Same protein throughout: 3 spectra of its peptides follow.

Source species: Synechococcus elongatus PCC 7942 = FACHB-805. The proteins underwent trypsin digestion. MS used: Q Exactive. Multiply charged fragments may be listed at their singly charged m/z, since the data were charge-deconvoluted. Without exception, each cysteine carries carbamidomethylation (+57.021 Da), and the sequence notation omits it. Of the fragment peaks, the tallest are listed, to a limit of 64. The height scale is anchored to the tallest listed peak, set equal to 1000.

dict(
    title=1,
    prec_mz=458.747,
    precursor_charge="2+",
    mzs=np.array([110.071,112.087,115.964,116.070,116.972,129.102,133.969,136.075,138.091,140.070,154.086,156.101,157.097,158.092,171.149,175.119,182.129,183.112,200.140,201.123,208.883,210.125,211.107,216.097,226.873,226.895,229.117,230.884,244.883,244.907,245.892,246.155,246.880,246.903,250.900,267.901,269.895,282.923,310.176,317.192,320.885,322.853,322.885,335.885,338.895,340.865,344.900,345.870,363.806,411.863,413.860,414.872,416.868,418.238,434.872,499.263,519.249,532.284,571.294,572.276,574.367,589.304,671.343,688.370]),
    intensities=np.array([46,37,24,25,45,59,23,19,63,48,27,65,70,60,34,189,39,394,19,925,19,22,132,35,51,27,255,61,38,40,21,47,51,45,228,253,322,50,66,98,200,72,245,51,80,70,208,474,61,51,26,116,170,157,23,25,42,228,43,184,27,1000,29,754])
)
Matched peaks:
y(1): 175.119
y(2): 246.155
y(3): 317.192
y(4): 418.238
y(5): 532.284
y(6): 589.304
y(7): 688.370
b(2): 229.117
b(7): 671.343
y(1)-NH3: 158.092
y(6)-H2O: 571.294
y(6)-NH3: 572.276
b(2)-H2O: 211.107
b(3)-H2O: 310.176
a(2): 201.123
internal-VG-CO: 129.102
internal-VG: 157.097
internal-NT: 216.097
imm(R-NH3): 112.087
Match: EVVGNTAAR [99%]

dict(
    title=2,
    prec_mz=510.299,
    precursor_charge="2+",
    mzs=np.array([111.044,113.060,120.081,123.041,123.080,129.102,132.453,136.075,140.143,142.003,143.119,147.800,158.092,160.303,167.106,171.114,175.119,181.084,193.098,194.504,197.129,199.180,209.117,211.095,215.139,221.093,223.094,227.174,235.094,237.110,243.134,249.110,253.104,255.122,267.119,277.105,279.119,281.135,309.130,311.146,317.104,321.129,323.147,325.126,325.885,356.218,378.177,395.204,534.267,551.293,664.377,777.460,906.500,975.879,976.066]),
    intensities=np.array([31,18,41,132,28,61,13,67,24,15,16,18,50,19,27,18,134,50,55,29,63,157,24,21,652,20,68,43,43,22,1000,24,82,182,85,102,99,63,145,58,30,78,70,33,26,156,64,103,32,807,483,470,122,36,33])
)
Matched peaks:
y(1): 175.119
y(3): 395.204
y(5): 551.293
y(6): 664.377
y(7): 777.460
y(8): 906.500
b(2): 243.134
b(3): 356.218
y(1)-NH3: 158.092
y(3)-NH3: 378.177
y(5)-NH3: 534.267
a(2): 215.139
internal-IG-CO: 143.119
internal-IG: 171.114
internal-GY-CO: 193.098
internal-II-CO: 199.180
internal-GY: 221.093
internal-II: 227.174
imm(Y): 136.075
Match: LEIIGVGYR [99%]

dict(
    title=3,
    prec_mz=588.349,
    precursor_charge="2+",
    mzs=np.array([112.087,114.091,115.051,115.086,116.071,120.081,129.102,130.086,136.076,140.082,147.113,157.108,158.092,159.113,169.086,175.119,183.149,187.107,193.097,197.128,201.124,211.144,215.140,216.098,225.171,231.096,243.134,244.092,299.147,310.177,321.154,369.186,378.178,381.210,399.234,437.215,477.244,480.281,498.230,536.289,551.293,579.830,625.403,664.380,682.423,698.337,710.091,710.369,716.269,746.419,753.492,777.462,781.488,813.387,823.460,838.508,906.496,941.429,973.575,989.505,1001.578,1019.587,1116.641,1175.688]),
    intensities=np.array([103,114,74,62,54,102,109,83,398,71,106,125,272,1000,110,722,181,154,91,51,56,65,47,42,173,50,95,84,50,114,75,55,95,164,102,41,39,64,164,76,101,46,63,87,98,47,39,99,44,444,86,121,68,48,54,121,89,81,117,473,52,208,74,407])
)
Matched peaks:
y(1): 175.119
y(5): 551.293
y(6): 664.380
y(7): 777.462
y(8): 906.496
y(9): 1019.587
b(3): 399.234
b(5): 625.403
b(6): 682.423
b(7): 781.488
b(8): 838.508
b(9): 1001.578
y(1)-H2O: 157.108
y(1)-NH3: 158.092
y(2)-NH3: 321.154
y(3)-NH3: 378.178
y(4)-NH3: 477.244
a(7): 753.492
a(9): 973.575
prec-NH3²⁺: 579.830
prec: 1175.688
imm(R-NH3): 112.087
imm(Y): 136.076
Match: RLEIIGVGYR [99%]

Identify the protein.
Large ribosomal subunit protein uL6 (rplF, Q31L21).

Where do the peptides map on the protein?
RLEIIGVGYR (86-95), LEIIGVGYR (87-95), EVVGNTAAR (139-147).

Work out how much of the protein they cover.
They account for 19 of the protein's 179 residues (11%).